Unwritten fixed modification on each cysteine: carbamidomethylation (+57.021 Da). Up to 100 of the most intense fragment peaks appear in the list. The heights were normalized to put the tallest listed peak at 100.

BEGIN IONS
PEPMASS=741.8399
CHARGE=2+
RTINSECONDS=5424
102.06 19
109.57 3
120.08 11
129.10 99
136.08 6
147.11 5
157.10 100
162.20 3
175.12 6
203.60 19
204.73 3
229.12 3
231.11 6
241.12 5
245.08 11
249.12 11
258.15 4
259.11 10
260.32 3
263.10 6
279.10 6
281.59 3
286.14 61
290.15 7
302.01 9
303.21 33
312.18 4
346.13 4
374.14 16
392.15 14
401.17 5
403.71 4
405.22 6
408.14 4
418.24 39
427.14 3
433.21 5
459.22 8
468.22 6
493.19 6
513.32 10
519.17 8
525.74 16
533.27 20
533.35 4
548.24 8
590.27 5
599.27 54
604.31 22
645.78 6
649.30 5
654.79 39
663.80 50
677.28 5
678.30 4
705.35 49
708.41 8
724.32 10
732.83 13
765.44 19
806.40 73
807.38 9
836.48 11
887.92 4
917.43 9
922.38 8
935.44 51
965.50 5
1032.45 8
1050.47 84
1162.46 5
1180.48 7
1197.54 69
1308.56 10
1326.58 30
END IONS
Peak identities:
  147.11 y1
  303.21 y2
  418.24 y3
  533.27 y4
  604.31 y5
  705.35 y6
  806.40 y7
  403.71 y7²⁺
  935.44 y8
  468.22 y8²⁺
  1050.47 y9
  525.74 y9²⁺
  1197.54 y10
  599.27 y10²⁺
  1326.58 y11
  663.80 y11²⁺
  157.10 b2
  286.14 b3
  433.21 b4
  548.24 b5
  677.28 b6
  917.43 y8-H2O
  459.22 y8-H2O²⁺
  1032.45 y9-H2O
  590.27 y10-H2O²⁺
  1308.56 y11-H2O
  654.79 y11-H2O²⁺
  1162.46 b11-H2O
  129.10 a2
  258.15 a3
  405.22 a4
  732.83 p-H2O²⁺
  229.12 internal VE
  245.08 internal DE
  263.10 internal FD
  374.14 internal EFD-H2O
  392.15 internal EFD
  493.19 internal FDET
  102.06 immonium E
  120.08 immonium F
Candidate peptides:
1) GVEFDETTADDRK | 99%
PTMs: none
Elemental formula: C61H95N17O26
Backbone bonds with an ion: 11 of 12
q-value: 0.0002
Termini: one end was not made by the enzyme
Residues the ladder does not order: G1-V2

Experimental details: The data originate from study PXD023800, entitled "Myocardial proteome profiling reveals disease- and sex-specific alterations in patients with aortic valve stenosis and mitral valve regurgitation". Organism(s): Homo sapiens. Conditions of this sample: run type: pooled QC; method: Q Exactive HF-X, label-free data-dependent acquisition, unfractionated. Cleaved with trypsin. Frag. method: HCD.